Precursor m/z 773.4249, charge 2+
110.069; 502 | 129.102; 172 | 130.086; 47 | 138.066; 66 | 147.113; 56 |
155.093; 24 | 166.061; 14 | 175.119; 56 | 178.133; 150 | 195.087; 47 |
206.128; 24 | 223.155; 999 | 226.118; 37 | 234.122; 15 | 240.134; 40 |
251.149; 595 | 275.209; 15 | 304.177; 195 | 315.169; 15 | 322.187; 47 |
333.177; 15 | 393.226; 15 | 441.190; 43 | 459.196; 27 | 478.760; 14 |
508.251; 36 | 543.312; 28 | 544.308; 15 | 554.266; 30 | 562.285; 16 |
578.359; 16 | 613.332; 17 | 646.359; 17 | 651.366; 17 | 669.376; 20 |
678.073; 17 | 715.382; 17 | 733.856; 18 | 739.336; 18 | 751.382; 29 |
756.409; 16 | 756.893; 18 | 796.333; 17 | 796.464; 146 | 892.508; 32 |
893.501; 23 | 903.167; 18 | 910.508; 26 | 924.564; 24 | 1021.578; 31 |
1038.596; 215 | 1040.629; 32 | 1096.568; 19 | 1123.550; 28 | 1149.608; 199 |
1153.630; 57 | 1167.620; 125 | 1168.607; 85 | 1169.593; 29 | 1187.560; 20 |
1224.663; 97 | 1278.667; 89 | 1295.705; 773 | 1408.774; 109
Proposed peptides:
#1 HIAADNKPRPIADK | 99%
Molecular formula: C67H112N22O20
Calculated monoisotopic mass: 1544.8423 Da
Explained intensity: 74%
Backbone bonds with an ion: 10 of 13
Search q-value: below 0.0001
Protein: Ras suppressor protein 1 (A0A5K4FEG8)
Neutral mass: 1544.835 Da
Matched peaks:
| m/z | ion |
|---|---|
| 110.069 | immonium H |
| 129.102 | y1-18 |
| 130.086 | y1-17 |
| 147.113 | y1 |
| 223.155 | a2 |
| 251.149 | b2 |
| 304.177 | b3-18 |
| 315.169 | y3-18 |
| 322.187 | b3 |
| 333.177 | y3 |
| 393.226 | b4 |
| 508.251 | b5 |
| 543.312 | y5 |
| 796.464 | y7 |
| 924.564 | y8 |
| 1021.578 | y9-17 |
| 1038.596 | y9 |
| 1153.630 | y10 |
| 1224.663 | y11 |
| 1278.667 | y12-17 |
| 1295.705 | y12 |
| 1408.774 | y13 |

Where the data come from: Organism: Schistosoma mansoni. The sample: material: male posterior third (back end); time: adult, 45 days after mouse infection; sex: male. Enzyme: trypsin.